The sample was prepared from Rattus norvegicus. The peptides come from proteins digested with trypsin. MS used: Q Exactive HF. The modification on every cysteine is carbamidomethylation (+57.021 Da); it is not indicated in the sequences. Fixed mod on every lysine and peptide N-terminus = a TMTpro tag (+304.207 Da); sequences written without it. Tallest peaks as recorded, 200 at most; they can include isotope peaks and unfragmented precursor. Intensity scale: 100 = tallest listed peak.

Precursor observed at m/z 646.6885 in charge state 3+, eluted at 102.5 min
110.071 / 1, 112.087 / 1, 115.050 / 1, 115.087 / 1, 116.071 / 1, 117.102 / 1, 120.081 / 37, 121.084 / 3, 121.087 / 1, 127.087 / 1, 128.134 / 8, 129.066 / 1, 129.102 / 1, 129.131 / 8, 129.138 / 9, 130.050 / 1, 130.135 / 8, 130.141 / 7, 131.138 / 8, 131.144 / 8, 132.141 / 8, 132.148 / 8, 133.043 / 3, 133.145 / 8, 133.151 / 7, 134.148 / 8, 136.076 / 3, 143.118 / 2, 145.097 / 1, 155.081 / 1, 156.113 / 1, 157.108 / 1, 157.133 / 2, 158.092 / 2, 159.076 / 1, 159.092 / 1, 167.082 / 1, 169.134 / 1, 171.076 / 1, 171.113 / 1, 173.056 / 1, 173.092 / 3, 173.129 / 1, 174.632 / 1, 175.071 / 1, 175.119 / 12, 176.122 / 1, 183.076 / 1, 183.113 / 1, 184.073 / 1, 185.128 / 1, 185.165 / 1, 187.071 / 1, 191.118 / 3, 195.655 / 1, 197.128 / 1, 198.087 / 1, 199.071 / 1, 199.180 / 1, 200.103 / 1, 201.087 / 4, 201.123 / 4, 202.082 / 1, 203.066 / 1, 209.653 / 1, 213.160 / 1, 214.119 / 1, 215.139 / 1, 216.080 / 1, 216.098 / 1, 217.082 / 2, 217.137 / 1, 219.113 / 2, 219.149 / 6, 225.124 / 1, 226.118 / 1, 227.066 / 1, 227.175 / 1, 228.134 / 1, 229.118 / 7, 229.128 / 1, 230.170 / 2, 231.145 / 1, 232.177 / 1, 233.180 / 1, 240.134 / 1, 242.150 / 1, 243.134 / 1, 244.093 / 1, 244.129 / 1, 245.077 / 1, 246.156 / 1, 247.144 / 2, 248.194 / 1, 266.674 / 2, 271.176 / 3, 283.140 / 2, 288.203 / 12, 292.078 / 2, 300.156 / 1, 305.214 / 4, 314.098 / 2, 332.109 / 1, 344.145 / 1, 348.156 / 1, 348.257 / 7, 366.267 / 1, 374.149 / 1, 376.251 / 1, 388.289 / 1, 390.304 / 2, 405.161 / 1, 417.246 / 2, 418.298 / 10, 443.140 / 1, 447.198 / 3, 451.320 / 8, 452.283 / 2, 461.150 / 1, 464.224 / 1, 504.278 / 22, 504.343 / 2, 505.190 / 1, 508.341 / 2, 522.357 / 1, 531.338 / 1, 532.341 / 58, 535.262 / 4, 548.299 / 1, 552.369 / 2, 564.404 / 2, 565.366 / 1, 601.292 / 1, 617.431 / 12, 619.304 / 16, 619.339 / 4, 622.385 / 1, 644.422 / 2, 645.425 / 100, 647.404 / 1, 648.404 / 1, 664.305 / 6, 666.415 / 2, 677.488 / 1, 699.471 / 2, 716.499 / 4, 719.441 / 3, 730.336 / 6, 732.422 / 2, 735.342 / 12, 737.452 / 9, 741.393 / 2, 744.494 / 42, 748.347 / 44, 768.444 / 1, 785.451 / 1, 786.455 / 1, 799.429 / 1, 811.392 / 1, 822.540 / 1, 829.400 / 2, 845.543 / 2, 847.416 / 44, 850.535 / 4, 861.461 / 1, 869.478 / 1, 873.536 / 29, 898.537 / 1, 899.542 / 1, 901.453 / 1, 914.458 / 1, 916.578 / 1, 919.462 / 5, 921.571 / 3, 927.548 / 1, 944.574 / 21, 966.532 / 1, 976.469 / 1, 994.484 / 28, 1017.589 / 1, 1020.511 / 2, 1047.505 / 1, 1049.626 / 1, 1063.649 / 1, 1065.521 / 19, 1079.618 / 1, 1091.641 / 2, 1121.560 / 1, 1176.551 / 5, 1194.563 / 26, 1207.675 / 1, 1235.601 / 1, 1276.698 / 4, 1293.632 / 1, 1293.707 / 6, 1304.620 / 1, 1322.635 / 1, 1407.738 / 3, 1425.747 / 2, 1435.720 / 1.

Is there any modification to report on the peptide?
Nope.

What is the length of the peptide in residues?
The peptide is 14 residues long.

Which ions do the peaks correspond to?
| m/z | ion |
|---|---|
| 112.087 | imm. R-NH3 |
| 120.081 | imm. F |
| 121.084 | imm. F M+1 |
| 128.134 | reporter |
| 129.131 | reporter |
| 129.138 | reporter |
| 130.135 | reporter |
| 130.141 | reporter |
| 131.138 | reporter |
| 131.144 | reporter |
| 132.141 | reporter |
| 132.148 | reporter |
| 133.145 | reporter |
| 133.151 | reporter |
| 134.148 | reporter |
| 157.108 | y1-H2O |
| 158.092 | y1-NH3 |
| 173.092 | int EA-CO |
| 175.071 | int DS-CO |
| 175.119 | y1 |
| 176.122 | y1 M+1 |
| 183.076 | int EA-H2O |
| 185.165 | int LV-CO |
| 191.118 | int AF-CO |
| 199.071 | int SE-H2O |
| 201.087 | int EA |
| 201.123 | int VE-CO |
| 203.066 | int DS |
| 213.160 | int LV |
| 215.139 | int EL-CO |
| 217.082 | int SE |
| 219.113 | int AF |
| 219.149 | int FV-CO |
| 225.124 | int EL-H2O |
| 227.066 | int ED-H2O |
| 228.134 | int NL |
| 229.118 | int VE |
| 243.134 | int EL |
| 244.129 | y4-NH3++ |
| 245.077 | int ED |
| 247.144 | int FV |
| 271.176 | y2-NH3 |
| 288.203 | y2 |
| 300.156 | int VEA |
| 305.214 | cleaved tag |
| 314.098 | int EDS-H2O |
| 332.109 | int EDS |
| 344.145 | int VED |
| 348.156 | int EAF |
| 390.304 | a1 |
| 417.246 | y3 |
| 418.298 | b1 |
| 461.150 | int EDSE |
| 504.278 | y4 |
| 504.343 | a2 |
| 532.341 | b2 |
| 601.292 | y5-H2O |
| 617.431 | a3 |
| 619.304 | y5 |
| 716.499 | a4 |
| 730.336 | y6-H2O |
| 744.494 | b4 |
| 748.347 | y6 |
| 829.400 | y7-H2O |
| 845.543 | a5 |
| 847.416 | y7 |
| 873.536 | b5 |
| 916.578 | a6 |
| 927.548 | b6-NH3 |
| 944.574 | b6 |
| 976.469 | y8-H2O |
| 994.484 | y8 |
| 1047.505 | y9-H2O |
| 1063.649 | a7 |
| 1065.521 | y9 |
| 1091.641 | b7 |
| 1176.551 | y10-H2O |
| 1194.563 | y10 |
| 1293.632 | y11 |

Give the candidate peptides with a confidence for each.
LNLVEAFVEDSELR (0.99)

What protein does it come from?
DNA mismatch repair protein Msh2 (Msh2, P54275), residues 360 to 373.

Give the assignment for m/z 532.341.
m/z 532.341 is identified as b2, representing the first 2 residues (LN), charge 1+.